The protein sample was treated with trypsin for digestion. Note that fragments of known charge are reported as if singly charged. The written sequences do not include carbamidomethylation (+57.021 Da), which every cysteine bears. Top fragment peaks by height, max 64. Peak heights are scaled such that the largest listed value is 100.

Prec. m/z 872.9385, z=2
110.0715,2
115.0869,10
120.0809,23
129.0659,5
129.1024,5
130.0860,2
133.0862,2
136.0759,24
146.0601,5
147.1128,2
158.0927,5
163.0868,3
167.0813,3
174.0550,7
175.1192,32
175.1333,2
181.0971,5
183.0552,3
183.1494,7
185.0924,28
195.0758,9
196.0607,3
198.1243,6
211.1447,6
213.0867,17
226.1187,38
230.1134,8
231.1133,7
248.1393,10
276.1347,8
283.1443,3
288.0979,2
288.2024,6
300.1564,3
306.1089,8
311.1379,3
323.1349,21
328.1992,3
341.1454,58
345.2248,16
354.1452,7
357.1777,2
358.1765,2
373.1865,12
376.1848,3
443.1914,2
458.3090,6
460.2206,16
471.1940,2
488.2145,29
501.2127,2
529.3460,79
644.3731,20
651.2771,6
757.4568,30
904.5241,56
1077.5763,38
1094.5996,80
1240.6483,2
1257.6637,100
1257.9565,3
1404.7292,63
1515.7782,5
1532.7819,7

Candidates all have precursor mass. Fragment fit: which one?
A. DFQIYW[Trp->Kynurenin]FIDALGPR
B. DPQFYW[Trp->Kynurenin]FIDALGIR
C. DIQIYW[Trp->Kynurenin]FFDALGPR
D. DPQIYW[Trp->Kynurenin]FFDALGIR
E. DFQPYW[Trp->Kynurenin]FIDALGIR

B = DPQFYW[Trp->Kynurenin]FIDALGIR.

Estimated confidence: strong
Ion assignments:
immonium F	120.0809
immonium Y	136.0759
y1-NH3	158.0927
y1	175.1192
a2	185.0924
b2-H2O	195.0758
int. PQ-CO	198.1243
b2	213.0867
int. PQ	226.1187
int. QF-CO	248.1393
int. QF	276.1347
int. FY-CO	283.1443
y2	288.2024
int. IDA	300.1564
int. FY	311.1379
b3-H2O	323.1349
y3-NH3	328.1992
b3	341.1454
y3	345.2248
int. YW[Trp->Kynurenin]	354.1452
int. DALG	357.1777
int. PQF	373.1865
int. FID	376.1848
y4	458.3090
a4	460.2206
b4	488.2145
int. FYW[Trp->Kynurenin]	501.2127
y5	529.3460
y6	644.3731
b5	651.2771
y7	757.4568
y8	904.5241
y9-NH3	1077.5763
y9	1094.5996
y10	1257.6637
y11	1404.7292
y12	1532.7819